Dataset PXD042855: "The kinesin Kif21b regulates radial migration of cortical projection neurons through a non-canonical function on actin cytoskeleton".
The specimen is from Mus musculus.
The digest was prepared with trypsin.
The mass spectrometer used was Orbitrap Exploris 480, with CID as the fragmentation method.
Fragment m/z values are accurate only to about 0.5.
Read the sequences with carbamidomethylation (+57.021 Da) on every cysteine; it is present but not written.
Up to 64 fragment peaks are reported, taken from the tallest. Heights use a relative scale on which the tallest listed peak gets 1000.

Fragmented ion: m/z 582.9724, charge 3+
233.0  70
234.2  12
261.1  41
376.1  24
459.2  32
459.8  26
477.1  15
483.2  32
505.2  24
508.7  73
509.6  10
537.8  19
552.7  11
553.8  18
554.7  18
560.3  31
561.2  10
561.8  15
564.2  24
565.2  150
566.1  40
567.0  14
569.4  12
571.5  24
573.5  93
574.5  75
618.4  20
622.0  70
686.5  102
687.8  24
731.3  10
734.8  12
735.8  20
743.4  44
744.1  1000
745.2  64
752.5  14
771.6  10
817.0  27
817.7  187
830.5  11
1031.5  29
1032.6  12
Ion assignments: y8++ = 459.2, y10++ +LV = 565.2, y11++ +I = 622.0, y12++ +E = 686.5, y13++ +D = 744.1, y14++ +F = 817.7, b2 +IF = 261.1, b3 +D = 376.1, b4 +E = 505.2, b7 +ILV = 830.5, a2 = 233.0
Call: IFDEILVNAADN[+0.9840]KQR
Estimated confidence: speculative
Alternatives: IFDEILVN[+0.9840]AADNKQR (speculative); IFDEILVNAADNKQ[+0.9840]R (speculative)
The doubt is over which residue is modified.